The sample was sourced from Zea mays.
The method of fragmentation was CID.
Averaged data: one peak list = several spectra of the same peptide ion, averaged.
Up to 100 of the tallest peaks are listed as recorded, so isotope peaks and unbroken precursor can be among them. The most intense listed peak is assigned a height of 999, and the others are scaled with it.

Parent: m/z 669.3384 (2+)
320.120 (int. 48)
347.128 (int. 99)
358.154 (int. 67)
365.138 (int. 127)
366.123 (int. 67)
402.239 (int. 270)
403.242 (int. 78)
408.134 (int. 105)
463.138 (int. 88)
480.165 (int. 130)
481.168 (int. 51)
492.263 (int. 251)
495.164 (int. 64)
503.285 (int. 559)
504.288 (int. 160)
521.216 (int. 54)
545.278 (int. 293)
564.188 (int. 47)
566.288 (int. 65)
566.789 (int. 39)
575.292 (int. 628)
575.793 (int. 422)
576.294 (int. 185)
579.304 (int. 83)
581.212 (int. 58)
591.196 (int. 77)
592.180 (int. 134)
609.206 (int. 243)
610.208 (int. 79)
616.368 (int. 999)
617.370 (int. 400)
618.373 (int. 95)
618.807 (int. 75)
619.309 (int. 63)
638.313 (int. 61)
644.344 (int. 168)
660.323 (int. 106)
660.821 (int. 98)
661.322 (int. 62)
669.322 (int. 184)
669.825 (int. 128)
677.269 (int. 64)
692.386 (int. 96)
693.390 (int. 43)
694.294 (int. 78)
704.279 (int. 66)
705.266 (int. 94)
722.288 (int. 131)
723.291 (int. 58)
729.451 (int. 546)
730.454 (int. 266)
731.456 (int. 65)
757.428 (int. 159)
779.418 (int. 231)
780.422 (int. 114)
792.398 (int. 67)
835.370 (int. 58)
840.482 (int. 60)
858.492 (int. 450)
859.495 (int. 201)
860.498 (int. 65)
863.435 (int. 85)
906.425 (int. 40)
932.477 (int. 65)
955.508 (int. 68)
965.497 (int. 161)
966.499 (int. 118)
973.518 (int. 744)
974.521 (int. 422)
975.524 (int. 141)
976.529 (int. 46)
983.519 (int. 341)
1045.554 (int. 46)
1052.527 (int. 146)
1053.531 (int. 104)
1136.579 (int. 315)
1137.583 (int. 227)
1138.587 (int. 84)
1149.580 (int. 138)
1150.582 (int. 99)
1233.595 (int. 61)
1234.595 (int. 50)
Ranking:
- NSYDEILTGLGR (prob. 99%)
Molecular formula: C57H92N16O21
Bonds covered: 7 of 11
Order not shown by the fragments: N1-S2, G9-R12
Annotation: 347.128 is b3-H2O, 358.154 is internal DEI, 365.138 is b3, 366.123 is internal SYD, 402.239 is y4, 403.242 is y4 isotope, 408.134 is internal YDE, 463.138 is b4-NH3, 480.165 is b4, 481.168 is b4 isotope, 495.164 is internal SYDE, 503.285 is y5, 504.288 is y5 isotope, 521.216 is internal YDEI, 581.212 is a5, 591.196 is b5-H2O, 592.180 is b5-NH3, 609.206 is b5, 610.208 is b5 isotope, 616.368 is y6, 617.370 is y6 isotope, 618.373 is y6 2nd isotope, 660.323 is parent-H2O(2+), 660.821 is parent-H2O(2+) isotope, 661.322 is parent-H2O(2+) 2nd isotope, 669.322 is parent(2+), 669.825 is parent(2+) isotope, 694.294 is a6, 704.279 is b6-H2O, 705.266 is b6-NH3, 722.288 is b6, 723.291 is b6 isotope, 729.451 is y7, 730.454 is y7 isotope, 731.456 is y7 2nd isotope, 835.370 is b7, 840.482 is y8-H2O, 858.492 is y8, 859.495 is y8 isotope, 860.498 is y8 2nd isotope, 955.508 is y9-H2O, 973.518 is y9, 974.521 is y9 isotope, 975.524 is y9 2nd isotope, 976.529 is y9 3rd isotope, 1136.579 is y10, 1137.583 is y10 isotope, 1138.587 is y10 2nd isotope